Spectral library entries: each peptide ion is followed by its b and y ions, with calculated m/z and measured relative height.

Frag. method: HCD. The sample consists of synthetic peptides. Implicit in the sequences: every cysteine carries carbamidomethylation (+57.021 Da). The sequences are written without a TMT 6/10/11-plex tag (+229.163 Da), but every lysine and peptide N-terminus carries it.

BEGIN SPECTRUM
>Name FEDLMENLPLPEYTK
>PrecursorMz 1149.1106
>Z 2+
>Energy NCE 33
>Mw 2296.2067
mz|intensity|Ion
376.276|240|y1
377.239|90|b1
477.323|190|y2
506.281|150|b2
621.308|679|b3
640.387|230|y3
734.392|290|b4
769.429|20|y4
865.433|300|b5
866.482|999|y5
979.566|60|y6
994.475|320|b6
1076.619|909|y7
1108.518|539|b7
1189.703|110|y8
1221.602|619|b8
1303.746|100|y9
1318.655|50|b9
1431.739|180|b10
1432.788|170|y10
1563.829|60|y11
1657.834|20|b12
1676.913|50|y12
END SPECTRUM

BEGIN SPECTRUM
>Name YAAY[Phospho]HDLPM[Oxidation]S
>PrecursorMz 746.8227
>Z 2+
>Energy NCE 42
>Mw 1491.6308
mz|intensity|Ion
253.085|250|y2
350.138|400|y3
393.234|150|b1
458.202|260|b5^2+
463.222|10|y4
464.271|220|b2
515.715|999|b6^2+
535.308|320|b3
572.257|50|b7^2+
620.784|10|b8^2+
778.337|310|b4
915.396|50|b5
1030.423|240|b6
1143.507|10|b7
END SPECTRUM

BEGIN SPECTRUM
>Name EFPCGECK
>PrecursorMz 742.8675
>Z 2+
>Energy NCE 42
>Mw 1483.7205
mz|intensity|Ion
359.213|999|b1
376.276|160|y1
441.704|10|y5^2+
490.231|40|y6^2+
506.281|280|b2
536.306|200|y2
603.334|30|b3
665.349|40|y3
722.370|130|y4
763.365|30|b4
820.386|20|b5
882.401|80|y5
949.429|30|b6
979.454|190|y6
1126.522|50|y7
END SPECTRUM

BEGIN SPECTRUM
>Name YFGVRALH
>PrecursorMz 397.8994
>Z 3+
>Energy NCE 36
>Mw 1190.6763
mz|intensity|Ion
156.077|859|y1
269.161|70|y2
340.198|40|y3
393.234|430|b1
400.232|30|y7^2+
426.750|999|b5^2+
462.269|220|b6^2+
518.811|70|b7^2+
540.302|200|b2
597.323|450|b3
652.389|190|y6
696.392|210|b4
799.457|210|y7
852.493|110|b5
END SPECTRUM

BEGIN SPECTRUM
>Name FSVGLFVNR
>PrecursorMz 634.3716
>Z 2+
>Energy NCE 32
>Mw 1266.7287
mz|intensity|Ion
175.119|839|y1
289.162|100|y2
377.239|519|b1
388.230|70|y3
446.256|20|y8^2+
464.271|370|b2
535.299|50|y4
563.339|280|b3
620.361|569|b4
648.383|80|y5
705.404|430|y6
733.445|999|b5
804.473|200|y7
880.513|819|b6
891.505|669|y8
979.581|310|b7
1093.624|340|b8
END SPECTRUM

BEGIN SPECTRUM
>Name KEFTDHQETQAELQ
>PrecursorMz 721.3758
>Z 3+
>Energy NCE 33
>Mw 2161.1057
mz|intensity|Ion
147.076|999|y1
260.160|494|y2
294.218|46|b1^2+
358.739|46|b2^2+
540.310|413|b5^2+
587.428|46|b1
608.840|402|b6^2+
672.869|482|b7^2+
737.391|654|b8^2+
787.914|333|b9^2+
851.944|517|b10^2+
887.462|413|b11^2+
951.984|723|b12^2+
1008.526|103|b13^2+
1079.614|149|b5
END SPECTRUM

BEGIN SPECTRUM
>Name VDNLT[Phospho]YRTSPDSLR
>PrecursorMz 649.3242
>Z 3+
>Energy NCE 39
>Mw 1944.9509
mz|intensity|Ion
175.119|739|y1
288.203|60|y2
294.161|60|y5^2+
329.239|140|b1
337.677|10|y6^2+
375.235|999|y3
444.266|490|b2
466.251|40|y8^2+
490.262|40|y4
547.783|230|y9^2+
558.308|340|b3
587.315|270|y5
671.393|120|b4
674.347|190|y6
751.854|20|y12^2+
775.394|280|y7
END SPECTRUM

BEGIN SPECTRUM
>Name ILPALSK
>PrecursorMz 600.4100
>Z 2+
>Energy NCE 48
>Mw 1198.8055
mz|intensity|Ion
343.254|999|b1
376.276|230|y1
456.338|310|b2
463.308|300|y2
553.391|30|b3
576.392|160|y3
624.428|70|b4
647.429|110|y4
737.512|20|b5
744.482|280|y5
857.566|50|y6
END SPECTRUM

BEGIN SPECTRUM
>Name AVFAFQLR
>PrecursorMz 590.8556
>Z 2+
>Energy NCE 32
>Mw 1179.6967
mz|intensity|Ion
175.119|969|y1
288.203|140|y2
301.207|559|b1
400.276|430|b2
547.344|310|b3
563.330|200|y4
618.381|999|b4
634.367|190|y5
765.450|739|b5
781.436|609|y6
880.504|589|y7
893.508|799|b6
1006.592|310|b7
END SPECTRUM

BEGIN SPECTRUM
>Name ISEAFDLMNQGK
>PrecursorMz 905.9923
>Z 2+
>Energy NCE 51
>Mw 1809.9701
mz|intensity|Ion
343.254|939|b1
376.276|310|y1
430.286|679|b2
433.297|280|y2
559.329|999|b3
561.356|70|y3
630.366|410|b4
675.399|70|y4
777.434|110|b5
806.439|30|y5
892.461|659|b6
1005.545|30|b7
END SPECTRUM

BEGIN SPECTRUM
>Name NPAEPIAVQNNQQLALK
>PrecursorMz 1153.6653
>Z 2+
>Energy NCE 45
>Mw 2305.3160
mz|intensity|Ion
344.213|999|b1
376.276|310|y1
441.266|280|b2
489.360|180|y2
512.303|350|b3
560.397|160|y3
641.346|500|b4
673.481|80|y4
738.398|110|b5
801.540|30|y5
851.482|110|b6
922.520|120|b7
929.598|10|y6
1021.588|30|b8
END SPECTRUM

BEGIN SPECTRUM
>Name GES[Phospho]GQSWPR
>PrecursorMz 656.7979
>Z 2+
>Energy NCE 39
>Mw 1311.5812
mz|intensity|Ion
175.119|759|y1
272.172|999|y2
287.192|240|b1
416.234|450|b2
458.251|290|y3
545.283|230|y4
583.233|40|b3
673.342|60|y5
730.363|500|y6
768.313|90|b5
END SPECTRUM

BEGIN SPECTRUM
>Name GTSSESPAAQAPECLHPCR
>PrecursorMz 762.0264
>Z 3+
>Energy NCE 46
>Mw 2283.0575
mz|intensity|Ion
175.119|280|y1
285.134|20|y4^2+
287.192|90|b1
335.150|60|y2
388.239|170|b2
432.202|679|y3
475.271|300|b3
562.303|390|b4
569.261|180|y4
570.258|40|y9^2+
682.345|80|y5
691.346|929|b5
778.378|999|b6
842.376|170|y6
875.431|60|b7
946.468|270|b8
971.419|90|y7
1017.505|110|b9
1068.471|330|y8
1139.508|80|y9
1145.564|30|b10
1216.601|10|b11
1267.567|30|y10
1338.604|30|y11
1409.641|10|y12
END SPECTRUM

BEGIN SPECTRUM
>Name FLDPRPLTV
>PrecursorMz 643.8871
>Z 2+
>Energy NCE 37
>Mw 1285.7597
mz|intensity|Ion
219.134|20|y2
377.239|100|b1
429.271|50|y4
429.755|10|b5^2+
490.323|70|b2
605.350|999|b3
682.425|909|y6
END SPECTRUM